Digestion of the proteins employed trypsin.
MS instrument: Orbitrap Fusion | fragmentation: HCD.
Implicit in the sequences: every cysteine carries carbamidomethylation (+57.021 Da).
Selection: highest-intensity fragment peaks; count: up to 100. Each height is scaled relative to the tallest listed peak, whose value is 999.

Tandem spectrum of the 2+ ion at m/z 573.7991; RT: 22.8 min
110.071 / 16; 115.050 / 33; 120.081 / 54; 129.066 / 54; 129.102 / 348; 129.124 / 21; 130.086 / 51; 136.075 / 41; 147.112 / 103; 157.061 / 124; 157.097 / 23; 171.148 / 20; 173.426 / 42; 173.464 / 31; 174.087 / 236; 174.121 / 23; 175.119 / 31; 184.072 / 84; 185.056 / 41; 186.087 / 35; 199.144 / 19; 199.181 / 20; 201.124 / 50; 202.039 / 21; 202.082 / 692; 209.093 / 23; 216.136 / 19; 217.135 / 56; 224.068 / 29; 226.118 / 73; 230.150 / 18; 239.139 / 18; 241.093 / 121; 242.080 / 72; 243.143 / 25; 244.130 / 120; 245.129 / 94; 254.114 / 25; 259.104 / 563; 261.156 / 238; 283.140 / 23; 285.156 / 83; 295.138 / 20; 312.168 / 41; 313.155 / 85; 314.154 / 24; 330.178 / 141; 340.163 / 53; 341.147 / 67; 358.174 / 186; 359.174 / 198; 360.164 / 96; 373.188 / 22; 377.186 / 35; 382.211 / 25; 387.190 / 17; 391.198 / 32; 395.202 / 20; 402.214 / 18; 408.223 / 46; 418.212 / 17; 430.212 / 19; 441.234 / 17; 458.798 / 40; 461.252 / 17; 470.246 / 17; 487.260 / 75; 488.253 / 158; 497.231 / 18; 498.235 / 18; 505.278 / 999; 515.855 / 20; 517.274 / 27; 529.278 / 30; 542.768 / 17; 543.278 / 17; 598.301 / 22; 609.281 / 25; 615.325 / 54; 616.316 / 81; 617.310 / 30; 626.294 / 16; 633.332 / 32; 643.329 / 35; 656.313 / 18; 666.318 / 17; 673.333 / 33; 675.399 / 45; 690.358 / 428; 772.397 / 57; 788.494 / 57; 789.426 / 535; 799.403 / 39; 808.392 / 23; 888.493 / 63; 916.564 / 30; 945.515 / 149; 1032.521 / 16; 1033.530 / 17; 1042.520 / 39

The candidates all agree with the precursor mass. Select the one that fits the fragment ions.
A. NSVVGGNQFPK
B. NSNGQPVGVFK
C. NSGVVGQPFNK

Option C. Compare the matched b and y ions: 5 for A, 3 for B and 12 for C.

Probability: 0.99
Peaks accounted for: 120.081 is immonium F, 129.102 is y1-H2O, 130.086 is y1-NH3, 147.112 is y1, 157.097 is int. GV, 171.148 is int. VV-CO, 174.087 is a2, 184.072 is b2-H2O, 185.056 is b2-NH3, 186.087 is int. GQ, 199.144 is int. VV, 202.082 is b2, 217.135 is int. PF-CO, 226.118 is int. QP, 241.093 is b3-H2O, 242.080 is b3-NH3, 243.143 is y2-H2O, 244.130 is y2-NH3, 245.129 is int. PF, 259.104 is b3, 261.156 is y2, 283.140 is int. GQP, 285.156 is int. VGQ, 330.178 is a4, 340.163 is b4-H2O, 341.147 is b4-NH3, 358.174 is b4, 359.174 is int. PFN, 373.188 is int. QPF, 382.211 is int. VGQP, 391.198 is y3-NH3, 408.223 is y3, 488.253 is y4-NH3, 497.231 is b6-NH3, 505.278 is y4, 616.316 is y5-NH3, 633.332 is y5, 673.333 is y6-NH3, 690.358 is y6, 772.397 is y7-NH3, 789.426 is y7, 888.493 is y8, 945.515 is y9